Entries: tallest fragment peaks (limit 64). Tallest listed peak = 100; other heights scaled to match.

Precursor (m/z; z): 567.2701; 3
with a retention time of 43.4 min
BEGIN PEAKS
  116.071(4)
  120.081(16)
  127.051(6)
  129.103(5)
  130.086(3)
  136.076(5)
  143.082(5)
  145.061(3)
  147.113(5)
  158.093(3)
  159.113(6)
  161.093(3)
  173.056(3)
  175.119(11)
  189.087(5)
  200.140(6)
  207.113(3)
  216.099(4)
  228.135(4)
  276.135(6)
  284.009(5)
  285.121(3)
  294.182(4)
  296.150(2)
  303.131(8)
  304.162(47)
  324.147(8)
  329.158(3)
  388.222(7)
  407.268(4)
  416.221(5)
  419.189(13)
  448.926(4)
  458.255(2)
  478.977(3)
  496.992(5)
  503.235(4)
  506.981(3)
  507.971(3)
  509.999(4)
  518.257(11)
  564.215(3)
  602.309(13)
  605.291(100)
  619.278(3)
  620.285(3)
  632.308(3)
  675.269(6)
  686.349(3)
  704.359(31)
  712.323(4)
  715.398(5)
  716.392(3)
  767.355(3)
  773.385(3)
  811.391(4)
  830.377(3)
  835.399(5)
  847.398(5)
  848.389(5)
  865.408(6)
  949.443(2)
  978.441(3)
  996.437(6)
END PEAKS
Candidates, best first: {"STNISFTNMVSVDER": "near certain"}
PTMs: none | Chemical formula: C70H114N20O27S | Precursor mass error: +0.1 ppm | Intensity explained: 62% | Backbone bonds with an ion: 10 of 14 | Neutral mass: 1698.788 Da | Order taken from the database: S1-T2, I4-T7
Identified fragments:
BEGIN PEAKS
  116.071(4) "n/a"
  120.081(16) "imm F"
  127.051(6) "n/a"
  129.103(5) "n/a"
  130.086(3) "n/a"
  136.076(5) "n/a"
  143.082(5) "n/a"
  145.061(3) "n/a"
  147.113(5) "n/a"
  158.093(3) "y1-NH3"
  159.113(6) "n/a"
  161.093(3) "a2"
  173.056(3) "n/a"
  175.119(11) "y1"
  189.087(5) "b2"
  200.140(6) "internal NI-CO"
  207.113(3) "n/a"
  216.099(4) "internal TN"
  228.135(4) "internal NI"
  276.135(6) "n/a"
  284.009(5) "n/a"
  285.121(3) "b3-H2O"
  294.182(4) "n/a"
  296.150(2) "n/a"
  303.131(8) "b3"
  304.162(47) "y2"
  324.147(8) "n/a"
  329.158(3) "n/a"
  388.222(7) "n/a"
  407.268(4) "n/a"
  416.221(5) "n/a"
  419.189(13) "y3"
  448.926(4) "n/a"
  458.255(2) "n/a"
  478.977(3) "n/a"
  496.992(5) "n/a"
  503.235(4) "n/a"
  506.981(3) "n/a"
  507.971(3) "n/a"
  509.999(4) "n/a"
  518.257(11) "y4"
  564.215(3) "n/a"
  602.309(13) "n/a"
  605.291(100) "y5"
  619.278(3) "n/a"
  620.285(3) "n/a"
  632.308(3) "b6-H2O"
  675.269(6) "n/a"
  686.349(3) "y6-H2O"
  704.359(31) "y6"
  712.323(4) "n/a"
  715.398(5) "n/a"
  716.392(3) "n/a"
  767.355(3) "n/a"
  773.385(3) "n/a"
  811.391(4) "n/a"
  830.377(3) "n/a"
  835.399(5) "y7"
  847.398(5) "b8-H2O"
  848.389(5) "b8-NH3"
  865.408(6) "b8"
  949.443(2) "y8"
  978.441(3) "b9-H2O"
  996.437(6) "n/a"
END PEAKS

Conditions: The sample was prepared from Homo sapiens. The sample was digested using trypsin. Ions fragmented via HCD.